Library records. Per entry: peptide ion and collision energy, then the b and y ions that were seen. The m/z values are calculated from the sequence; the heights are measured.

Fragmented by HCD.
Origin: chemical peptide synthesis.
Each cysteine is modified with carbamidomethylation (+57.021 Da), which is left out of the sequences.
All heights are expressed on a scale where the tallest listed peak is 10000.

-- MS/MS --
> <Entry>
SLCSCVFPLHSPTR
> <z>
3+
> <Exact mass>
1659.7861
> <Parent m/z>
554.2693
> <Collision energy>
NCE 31
# mass,Relative,Annotation
175.119,454,y1
201.123,2021,b2
299.159,1052,y5^2+
355.701,142,y6^2+
361.154,653,b3
373.219,1089,y3
404.227,2690,y7^2+
460.251,2930,y4
477.761,3271,y8^2+
527.296,571,y9^2+
597.310,2163,y5
607.311,1753,y10^2+
650.827,3682,y11^2+
710.394,914,y6
730.842,4490,y12^2+
807.447,10000,y7
954.516,4424,y8
1053.584,1508,y9
1213.615,436,y10

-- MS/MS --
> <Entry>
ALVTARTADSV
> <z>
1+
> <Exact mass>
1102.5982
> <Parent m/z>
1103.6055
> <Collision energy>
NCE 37
# mass,Relative,Annotation
118.086,102,y1
185.128,4548,b2
205.118,261,y2
284.197,2479,b3
320.145,184,y3
385.245,2013,b4
456.282,692,b5
492.230,136,y5
612.383,2050,b6
648.331,381,y6
713.430,485,b7
719.368,435,y7
784.468,458,b8
820.416,326,y8
899.495,10000,b9
919.484,154,y9
986.527,679,b10

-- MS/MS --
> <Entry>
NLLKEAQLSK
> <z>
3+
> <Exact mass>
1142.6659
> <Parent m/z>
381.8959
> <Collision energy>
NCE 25
# mass,Relative,Annotation
147.113,1626,y1
174.118,259,y3^2+
228.134,1576,b2
234.145,2920,y2
238.147,210,y4^2+
273.666,99,y5^2+
341.218,123,b3
347.229,4092,y3
402.235,6953,y7^2+
458.777,10000,y8^2+
475.287,940,y4
515.319,2169,y9^2+
546.325,1573,y5
598.356,114,b5
669.393,226,b6
675.367,6753,y6
797.452,127,b7
803.462,1367,y7
916.546,102,y8

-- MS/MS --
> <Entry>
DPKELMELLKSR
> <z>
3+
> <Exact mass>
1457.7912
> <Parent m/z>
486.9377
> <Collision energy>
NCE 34
# mass,Relative,Annotation
175.119,3643,y1
195.627,600,y3^2+
213.087,901,b2
252.169,1868,y4^2+
262.151,3097,y2
308.711,3036,y5^2+
341.182,193,b3
373.232,1184,y6^2+
390.246,9083,y3
422.199,402,b7^2+
438.752,2431,y7^2+
470.225,602,b4
495.294,3399,y8^2+
503.330,8574,y4
559.816,10000,y9^2+
583.309,1236,b5
599.331,476,b10^2+
616.414,3698,y5
623.863,9905,y10^2+
672.389,996,y11^2+
714.349,801,b6
745.457,3115,y6
843.392,1102,b7
876.497,1629,y7
956.476,309,b8
989.581,728,y8
1118.624,463,y9

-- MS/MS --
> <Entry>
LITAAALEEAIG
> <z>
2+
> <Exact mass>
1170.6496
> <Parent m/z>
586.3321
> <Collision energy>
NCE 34
# mass,Relative,Annotation
189.123,9741,y2
227.175,9438,b2
328.223,1523,b3
399.260,1501,b4
470.297,3267,b5
541.334,10000,b6
654.419,3853,b7
783.461,4854,b8
912.504,4175,b9
983.541,1421,b10

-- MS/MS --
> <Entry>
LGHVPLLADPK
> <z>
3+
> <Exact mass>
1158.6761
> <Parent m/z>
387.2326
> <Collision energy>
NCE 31
# mass,Relative,Annotation
147.113,1326,y1
171.113,164,b2
244.166,10000,y2
252.650,428,b5^2+
308.172,2190,b3
377.229,368,y7^2+
407.240,2487,b4
430.230,1159,y4
504.293,1334,b5
543.314,1606,y5
617.377,2008,b6
656.398,172,y6
730.461,237,b7
753.451,249,y7

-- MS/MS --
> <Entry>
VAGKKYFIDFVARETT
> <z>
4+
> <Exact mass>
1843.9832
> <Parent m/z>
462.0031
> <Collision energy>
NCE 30
# mass,Relative,Annotation
120.066,1393,y1
171.113,1493,b2
221.113,181,y2
289.151,115,y5^2+
338.685,158,y6^2+
341.527,100,b9^3+
356.229,73,b4
454.274,337,b8^2+
484.324,85,b5
499.286,96,b13^3+
506.257,1311,y4
511.787,1926,b9^2+
542.300,176,b14^3+
575.982,254,b15^3+
577.294,10000,y5
585.321,1388,b10^2+
647.388,159,b6
676.362,915,y6
748.425,80,b13^2+
794.456,435,b7
812.946,199,b14^2+
823.431,122,y7
907.540,373,b8
1022.567,216,b9

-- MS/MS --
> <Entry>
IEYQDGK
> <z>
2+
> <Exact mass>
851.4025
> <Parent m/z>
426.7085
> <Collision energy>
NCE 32
# mass,Relative,Annotation
147.113,10000,y1
204.134,5244,y2
243.134,2747,b2
319.161,2935,y3
610.283,5664,y5
739.326,4673,y6

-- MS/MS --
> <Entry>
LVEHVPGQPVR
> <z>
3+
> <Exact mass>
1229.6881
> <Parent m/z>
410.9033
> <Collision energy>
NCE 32
# mass,Relative,Annotation
175.119,2788,y1
186.124,1504,y3^2+
213.160,695,b2
240.134,428,b4^2+
274.187,633,y2
327.190,758,y6^2+
371.240,7573,y3
479.261,2479,b4
499.299,587,y4
556.320,2115,y5
578.330,2192,b5
653.373,10000,y6
732.404,563,b7
752.441,1161,y7
889.500,209,y8

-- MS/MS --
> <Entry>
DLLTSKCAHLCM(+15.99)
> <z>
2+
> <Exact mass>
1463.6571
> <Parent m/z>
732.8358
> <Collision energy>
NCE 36
# mass,Relative,Annotation
166.053,1637,y1
229.118,10000,b2
326.084,6006,y2
342.202,2303,b3
439.168,1213,y3
443.250,984,b4
468.198,354,y7^2+
511.714,626,y8^2+
513.755,2030,b9^2+
562.238,1401,y9^2+
570.298,541,b10^2+
576.227,1588,y4
618.780,992,y10^2+
647.264,636,y5
650.313,367,b11^2+
675.322,160,y11^2+
807.295,1161,y6
818.408,243,b7
889.445,490,b8
935.390,602,y7
1022.422,1270,y8
1026.504,709,b9
1123.469,1365,y9
1139.588,459,b10
1236.553,273,y10

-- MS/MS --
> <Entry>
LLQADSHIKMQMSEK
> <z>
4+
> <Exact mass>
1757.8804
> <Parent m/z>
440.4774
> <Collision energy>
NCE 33
# mass,Relative,Annotation
147.113,8252,y1
227.175,3340,b2
276.155,1765,y2
363.187,4458,y3
377.167,371,y6^2+
377.860,1086,y9^3+
406.870,3276,y10^3+
441.215,3528,y7^2+
445.213,1004,y11^3+
468.892,1693,y12^3+
494.228,5293,y4
497.757,2903,y8^2+
538.266,573,b14^3+
549.273,395,y14^3+
566.286,3335,y9^2+
569.308,423,b10^2+
609.802,5640,y10^2+
622.286,2510,y5
667.316,3840,y11^2+
702.834,10000,y12^2+
753.327,6455,y6
765.389,502,b7
766.863,1628,y13^2+
881.422,6030,y7
994.506,2607,y8

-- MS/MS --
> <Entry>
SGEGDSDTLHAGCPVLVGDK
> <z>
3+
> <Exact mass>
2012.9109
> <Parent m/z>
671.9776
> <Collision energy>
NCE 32
# mass,Relative,Annotation
145.061,10000,b2
147.113,4556,y1
274.103,4248,b3
319.161,6938,y3
364.221,622,y7^2+
418.230,4644,y4
531.314,4519,y5
576.795,5156,y11^2+
727.435,7173,y7
741.375,1206,y14^2+
784.891,4851,y15^2+
842.404,2189,y16^2+
870.915,9858,y17^2+
887.466,842,y8
935.436,2952,y18^2+
944.487,8618,y9
1015.524,6362,y10
1152.583,2612,y11

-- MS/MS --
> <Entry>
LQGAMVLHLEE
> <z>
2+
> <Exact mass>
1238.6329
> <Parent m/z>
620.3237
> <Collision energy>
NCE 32
# mass,Relative,Annotation
148.060,1639,y1
242.150,7642,b2
277.103,189,y2
299.171,2666,b3
370.203,628,y6^2+
370.208,628,b4
390.187,562,y3
501.249,202,b5
527.246,7480,y4
600.317,304,b6
640.330,3870,y5
739.398,1943,y6
850.460,644,b8
870.439,2373,y7
941.476,678,y8
998.498,10000,y9
1126.556,331,y10